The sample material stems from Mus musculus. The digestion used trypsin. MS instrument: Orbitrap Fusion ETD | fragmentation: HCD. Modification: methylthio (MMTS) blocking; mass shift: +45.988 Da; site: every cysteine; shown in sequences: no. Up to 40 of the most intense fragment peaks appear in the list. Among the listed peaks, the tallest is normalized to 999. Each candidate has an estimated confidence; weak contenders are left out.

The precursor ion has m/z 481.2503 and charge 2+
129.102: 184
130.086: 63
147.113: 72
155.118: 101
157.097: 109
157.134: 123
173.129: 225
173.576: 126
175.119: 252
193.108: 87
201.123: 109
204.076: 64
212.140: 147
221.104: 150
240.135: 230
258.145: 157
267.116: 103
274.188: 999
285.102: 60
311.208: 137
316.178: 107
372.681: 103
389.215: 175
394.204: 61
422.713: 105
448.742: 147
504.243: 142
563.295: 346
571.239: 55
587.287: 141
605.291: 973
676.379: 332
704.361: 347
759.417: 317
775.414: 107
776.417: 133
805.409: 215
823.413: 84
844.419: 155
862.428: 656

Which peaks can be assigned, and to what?
175.119	y1 +R
274.188	y2 +V
389.215	y3 +D
504.243	y4 +D
605.291	y5 +T
704.361	y6 +V
805.409	y7 +T
862.428	y8 +G
157.097	b2 +VG
258.145	b3 +T
394.204	y7-H2O²⁺
844.419	y8-H2O
422.713	y8-H2O²⁺
240.135	b3-H2O
129.102	a2
173.129	TV-CO internal
201.123	TV internal

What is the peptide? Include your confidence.
#1 VGTVTDDVR (99%)

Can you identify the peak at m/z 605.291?
mz=605.291; ion=y5; description=the last 5 residues (TDDVR), charge 1+

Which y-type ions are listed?
y1, y2, y3, y4, y5, y6, y7 and y8.

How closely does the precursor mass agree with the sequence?
Taking 481.2511 as the calculated m/z, the error equals -1.6 ppm.